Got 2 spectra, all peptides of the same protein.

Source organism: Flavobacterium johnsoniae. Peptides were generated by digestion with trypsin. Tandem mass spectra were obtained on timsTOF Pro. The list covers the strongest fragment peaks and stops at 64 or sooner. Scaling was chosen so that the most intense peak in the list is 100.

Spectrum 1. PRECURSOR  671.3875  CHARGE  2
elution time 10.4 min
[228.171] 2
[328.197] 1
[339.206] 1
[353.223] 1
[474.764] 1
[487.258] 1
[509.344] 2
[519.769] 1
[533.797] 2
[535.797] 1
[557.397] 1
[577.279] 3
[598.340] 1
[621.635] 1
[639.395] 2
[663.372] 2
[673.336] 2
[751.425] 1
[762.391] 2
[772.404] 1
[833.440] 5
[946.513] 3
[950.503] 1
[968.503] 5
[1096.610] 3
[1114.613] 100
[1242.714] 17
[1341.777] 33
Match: VKPALAK(cam)TEAEK
Posterior probability: 85%
Also possible: none in contention
Peak labels:
1114.613  y10
1341.777  p
1242.714  y11
833.440  y7
1096.610  y10-H2O
946.513  y8
577.279  y5
762.391  y6
509.344  b5
228.171  b2
598.340  b11^2

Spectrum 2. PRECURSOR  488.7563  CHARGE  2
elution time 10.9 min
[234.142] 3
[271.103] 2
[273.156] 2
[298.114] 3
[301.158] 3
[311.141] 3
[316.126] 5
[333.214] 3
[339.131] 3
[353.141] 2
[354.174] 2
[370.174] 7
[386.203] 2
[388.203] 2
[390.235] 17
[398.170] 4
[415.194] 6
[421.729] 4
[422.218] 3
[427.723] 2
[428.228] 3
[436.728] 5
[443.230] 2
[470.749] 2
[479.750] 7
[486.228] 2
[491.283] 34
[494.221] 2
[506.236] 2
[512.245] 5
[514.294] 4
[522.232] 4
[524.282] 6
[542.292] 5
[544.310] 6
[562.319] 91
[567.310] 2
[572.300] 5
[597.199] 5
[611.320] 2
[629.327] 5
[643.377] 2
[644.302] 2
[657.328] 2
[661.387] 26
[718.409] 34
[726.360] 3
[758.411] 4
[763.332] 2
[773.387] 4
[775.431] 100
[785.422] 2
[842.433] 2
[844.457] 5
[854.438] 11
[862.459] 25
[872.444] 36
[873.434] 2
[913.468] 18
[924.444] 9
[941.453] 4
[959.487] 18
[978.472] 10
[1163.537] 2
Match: NSGGVATGVSK
Posterior probability: 99%
Also possible: none in contention
Peak labels:
775.431  y9
562.319  y6
718.409  y8
491.283  y5
661.387  y7
862.459  y10
390.235  y4
479.750  p-H2O^2
544.310  y6-H2O
415.194  b5
316.126  b4
844.457  y10-H2O
398.170  b5-NH3
758.411  y9-NH3
234.142  y2
298.114  b4-H2O
333.214  y3
644.302  b8
643.377  y7-H2O
486.228  b6

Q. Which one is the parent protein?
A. Susd and RagB outer membrane lipoprotein (SAMN05444388_10227, A0A1M5IBB6).

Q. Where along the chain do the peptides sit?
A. VKPALAKTEAEK (235-246), NSGGVATGVSK (496-506).

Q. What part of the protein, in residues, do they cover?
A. 4% of the protein: 23 of 526 residues.